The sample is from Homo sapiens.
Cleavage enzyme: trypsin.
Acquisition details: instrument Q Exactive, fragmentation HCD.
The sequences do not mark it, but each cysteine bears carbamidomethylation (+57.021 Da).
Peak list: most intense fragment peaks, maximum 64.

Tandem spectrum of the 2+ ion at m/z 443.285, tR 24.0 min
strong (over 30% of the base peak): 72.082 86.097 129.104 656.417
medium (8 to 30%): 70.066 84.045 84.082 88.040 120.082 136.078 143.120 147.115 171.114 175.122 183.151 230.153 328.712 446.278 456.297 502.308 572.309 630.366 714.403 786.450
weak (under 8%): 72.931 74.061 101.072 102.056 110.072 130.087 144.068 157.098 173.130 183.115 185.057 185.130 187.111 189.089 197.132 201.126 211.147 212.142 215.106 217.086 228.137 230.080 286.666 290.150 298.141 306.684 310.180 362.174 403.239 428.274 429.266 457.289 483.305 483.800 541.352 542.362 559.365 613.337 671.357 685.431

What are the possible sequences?
#1 TKPITIGR (probable, 95%)

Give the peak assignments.
| m/z | ion |
|---|---|
| 70.066 | immonium P |
| 74.061 | a1 |
| 84.082 | immonium K-NH3 |
| 86.097 | immonium L/I |
| 175.122 | y1 |
| 212.142 | b2-H2O |
| 230.153 | b2 |
| 310.180 | b3-NH3 |
| 328.712 | y6^2 |
| 446.278 | y4 |
| 541.352 | y5-H2O |
| 559.365 | y5 |
| 656.417 | y6 |

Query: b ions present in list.
b2.